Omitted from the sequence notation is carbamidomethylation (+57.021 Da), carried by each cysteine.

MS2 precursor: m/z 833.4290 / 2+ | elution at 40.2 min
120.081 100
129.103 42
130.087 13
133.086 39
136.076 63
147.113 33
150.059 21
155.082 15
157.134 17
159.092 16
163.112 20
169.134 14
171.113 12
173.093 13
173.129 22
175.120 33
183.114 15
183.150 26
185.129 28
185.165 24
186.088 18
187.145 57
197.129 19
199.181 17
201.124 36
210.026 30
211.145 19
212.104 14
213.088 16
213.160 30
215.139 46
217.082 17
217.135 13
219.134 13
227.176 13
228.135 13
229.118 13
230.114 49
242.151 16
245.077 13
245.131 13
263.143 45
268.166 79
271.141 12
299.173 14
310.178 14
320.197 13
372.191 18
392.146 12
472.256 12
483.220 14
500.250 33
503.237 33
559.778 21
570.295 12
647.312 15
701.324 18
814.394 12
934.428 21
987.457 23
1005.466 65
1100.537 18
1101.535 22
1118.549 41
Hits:
#1 TQGNVFATDAILATLM (0.99)
Calculated monoisotopic mass: 1664.8444 Da
Mass error: -0.5 ppm
Explained intensity: 34%
Bond coverage: 8 of 15
Protein: Eukaryotic translation initiation factor 3 subunit D (EIF3D, O15371)
Location: 241-256
Neutral mass: 1664.843 Da
Specificity: one end was not made by the enzyme
Stretches of unproven order: T1-Q2, G3-V5, A7-D9, L12-T14
What each peak is:
120.081 100 imm(F)
129.103 42 unknown
130.087 13 unknown
133.086 39 unknown
136.076 63 unknown
147.113 33 unknown
150.059 21 y(1)
155.082 15 unknown
157.134 17 unknown
159.092 16 unknown
163.112 20 unknown
169.134 14 unknown
171.113 12 unknown
173.093 13 unknown
173.129 22 unknown
175.120 33 unknown
183.114 15 unknown
183.150 26 unknown
185.129 28 unknown
185.165 24 unknown
186.088 18 unknown
187.145 57 unknown
197.129 19 unknown
199.181 17 unknown
201.124 36 unknown
210.026 30 unknown
211.145 19 unknown
212.104 14 b(2)-H2O
213.088 16 b(2)-NH3
213.160 30 unknown
215.139 46 unknown
217.082 17 unknown
217.135 13 unknown
219.134 13 unknown
227.176 13 unknown
228.135 13 unknown
229.118 13 unknown
230.114 49 b(2)
242.151 16 unknown
245.077 13 unknown
245.131 13 y(2)-H2O
263.143 45 y(2)
268.166 79 unknown
271.141 12 internal-GNV
299.173 14 unknown
310.178 14 unknown
320.197 13 unknown
372.191 18 unknown
392.146 12 unknown
472.256 12 a(5)
483.220 14 b(5)-NH3
500.250 33 b(5)
503.237 33 unknown
559.778 21 unknown
570.295 12 unknown
647.312 15 b(6)
701.324 18 b(7)-NH3
814.394 12 unknown
934.428 21 b(9)
987.457 23 b(10)-H2O
1005.466 65 b(10)
1100.537 18 b(11)-H2O
1101.535 22 b(11)-H2O iso1
1118.549 41 b(11)

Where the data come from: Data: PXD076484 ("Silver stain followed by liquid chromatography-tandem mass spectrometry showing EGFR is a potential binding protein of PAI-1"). The material is from Homo sapiens. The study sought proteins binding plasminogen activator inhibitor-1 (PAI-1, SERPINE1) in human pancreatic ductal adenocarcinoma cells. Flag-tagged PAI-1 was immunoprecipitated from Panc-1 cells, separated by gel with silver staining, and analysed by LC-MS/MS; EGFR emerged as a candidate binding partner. Recorded for this sample: strain: Panc-1; material: pancreatic ductal adenocarcinoma cells; treatment: pull-down with bait Flag-PAI-1; extract: anti-Flag immunoprecipitate. Cleavage enzyme: trypsin. Recorded with HCD fragmentation (instrument: Q Exactive Plus).